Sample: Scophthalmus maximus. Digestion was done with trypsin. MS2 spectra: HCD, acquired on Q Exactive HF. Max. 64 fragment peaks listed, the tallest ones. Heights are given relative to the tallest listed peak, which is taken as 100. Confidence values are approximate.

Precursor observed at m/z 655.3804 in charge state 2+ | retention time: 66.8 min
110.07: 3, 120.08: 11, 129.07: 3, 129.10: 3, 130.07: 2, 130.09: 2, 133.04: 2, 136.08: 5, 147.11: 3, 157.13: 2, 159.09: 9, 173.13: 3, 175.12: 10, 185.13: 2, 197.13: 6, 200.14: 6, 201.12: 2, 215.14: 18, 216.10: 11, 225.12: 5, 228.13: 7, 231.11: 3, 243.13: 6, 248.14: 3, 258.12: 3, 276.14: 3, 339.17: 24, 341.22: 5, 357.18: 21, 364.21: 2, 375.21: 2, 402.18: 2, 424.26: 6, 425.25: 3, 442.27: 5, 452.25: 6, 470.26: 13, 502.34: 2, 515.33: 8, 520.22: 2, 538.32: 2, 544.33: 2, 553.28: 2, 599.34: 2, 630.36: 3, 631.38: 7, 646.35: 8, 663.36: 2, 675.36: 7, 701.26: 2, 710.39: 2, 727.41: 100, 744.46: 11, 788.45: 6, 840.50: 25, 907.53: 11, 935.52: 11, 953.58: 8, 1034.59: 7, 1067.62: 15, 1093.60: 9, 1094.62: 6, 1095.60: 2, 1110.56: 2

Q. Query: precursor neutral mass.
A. 1308.746 Da, the result of (m/z minus 1.00728) times 2.

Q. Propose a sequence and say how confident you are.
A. EINLLPDNLLR
Reliability: high
Other candidates: none found

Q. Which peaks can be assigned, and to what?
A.
175.12: y1
200.14: int. IN-CO
215.14: a2
225.12: b2-H2O
228.13: int. IN
243.13: b2
339.17: b3-H2O
341.22: int. INL
357.18: b3
364.21: y6^2
442.27: a4
452.25: b4-H2O
470.26: b4
515.33: y4
630.36: y5
710.39: y6-NH3
727.41: y6
840.50: y7
953.58: y8
1067.62: y9
Looks chimeric with: QFVFLMQLQR, 2+, precursor 655.35. Ions: b2 276.14, b3 375.21, y5 675.36, y6 788.45, y7 935.52, y8 1034.59